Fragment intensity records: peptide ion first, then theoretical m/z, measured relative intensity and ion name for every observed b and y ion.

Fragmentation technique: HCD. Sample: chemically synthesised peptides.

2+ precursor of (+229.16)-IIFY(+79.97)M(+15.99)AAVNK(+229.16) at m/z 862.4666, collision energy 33
343.254:100 b1
376.276:28 y1
456.338:64 b2
490.319:44 y2
589.387:21 y3
603.407:20 b3
660.424:16 y4
731.461:15 y5
846.436:13 b4
878.497:4 y6
993.472:2 b5
1064.509:3 b6
1121.526:3 y7
1135.546:4 b7
1234.615:4 b8
1268.595:8 y8
1348.657:2 b9
1381.679:8 y9

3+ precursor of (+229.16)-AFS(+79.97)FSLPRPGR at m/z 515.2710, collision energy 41
165.100:4 y3^2
175.119:50 y1
232.140:2 y2
243.151:3 y4^2
291.677:48 y5^2
301.207:36 b1
329.193:100 y3
348.219:28 y6^2
391.735:13 y7^2
448.276:34 b2
465.269:35 y8^2
485.294:4 y4
582.347:35 y5
695.431:3 y6
782.463:8 y7

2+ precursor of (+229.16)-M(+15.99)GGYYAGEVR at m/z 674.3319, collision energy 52
175.119:100 y1
274.187:74 y2
377.206:2 b1
403.230:3 y3
429.211:2 y7^2
460.251:5 y4
486.233:2 y9^2
491.249:4 b3
531.289:6 y5
654.312:4 b4
694.352:3 y6
817.375:1 b5
914.437:3 y8
971.458:6 y9

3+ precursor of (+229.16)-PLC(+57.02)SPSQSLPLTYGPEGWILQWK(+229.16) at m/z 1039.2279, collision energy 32
376.276:57 y1
440.307:7 b2
562.355:56 y2
600.338:10 b3
687.370:26 b4
690.414:44 y3
693.393:18 y9^2
721.903:8 y10^2
803.498:60 y4
871.455:7 b6
916.582:33 y5
959.027:12 y14^2
999.513:14 b7
1086.545:32 b8
1102.661:11 y6
1159.682:18 y7
1199.629:100 b9
1385.778:21 y9
1442.799:29 y10
1510.814:7 b12

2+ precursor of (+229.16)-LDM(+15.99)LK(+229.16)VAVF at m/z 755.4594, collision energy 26
265.155:2 y2
343.254:11 b1
458.281:34 b2
538.333:14 b5^2
587.867:24 b6^2
623.386:50 b7^2
672.920:100 b8^2
718.401:4 b4
792.518:6 y5
905.602:4 y6
1052.638:11 y7
1167.665:5 y8

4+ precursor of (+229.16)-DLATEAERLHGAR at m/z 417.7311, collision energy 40
175.119:24 y1
220.622:5 y4^2
246.156:2 y2
277.164:2 y5^2
303.178:20 y3
345.197:100 b1
355.214:8 y6^2
419.736:5 y7^2
440.236:17 y4
455.254:23 y8^2
458.281:62 b2
519.776:11 y9^2
529.318:26 b3
553.320:12 y5
558.298:2 b8^2
570.299:7 y10^2
630.366:3 b4
759.409:1 b5

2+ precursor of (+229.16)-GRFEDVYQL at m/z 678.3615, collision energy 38
132.102:4 y1
260.160:3 y2
287.192:2 b1
360.206:6 b4^2
417.719:100 b5^2
443.293:2 b2
467.253:16 b6^2
548.785:19 b7^2
612.814:16 b8^2
719.404:2 b4
834.431:22 b5
933.499:7 b6
1096.562:6 b7